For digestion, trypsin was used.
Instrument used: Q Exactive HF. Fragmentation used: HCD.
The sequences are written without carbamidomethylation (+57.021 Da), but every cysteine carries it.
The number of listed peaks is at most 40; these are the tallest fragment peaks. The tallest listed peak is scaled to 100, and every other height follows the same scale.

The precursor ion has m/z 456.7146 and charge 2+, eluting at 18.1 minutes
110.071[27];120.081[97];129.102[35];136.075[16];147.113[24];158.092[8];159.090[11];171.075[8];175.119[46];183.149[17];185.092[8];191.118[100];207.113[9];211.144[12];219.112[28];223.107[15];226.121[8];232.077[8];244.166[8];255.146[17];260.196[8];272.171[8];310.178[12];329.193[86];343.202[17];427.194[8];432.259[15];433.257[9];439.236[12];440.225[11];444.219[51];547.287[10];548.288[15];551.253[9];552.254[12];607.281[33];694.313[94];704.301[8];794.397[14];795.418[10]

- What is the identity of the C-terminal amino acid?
  Arginine [R].

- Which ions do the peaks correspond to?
  y1 +R	175.119
y2 +P	272.171
y3 +G	329.193
y4 +N(deam)	444.219
y5 +Y	607.281
y6 +S	694.313
b2 +AF	219.112
y1-NH3	158.092
y2-NH3	255.146
y4-NH3	427.194
a2	191.118
imm F	120.081
imm Y	136.075

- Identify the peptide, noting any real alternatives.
  1) AFSYN(deam)GPR (confidence 99%)

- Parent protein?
  Protein disulfide-isomerase A4 (PDIA4, Q29RV1), residues 262 to 269.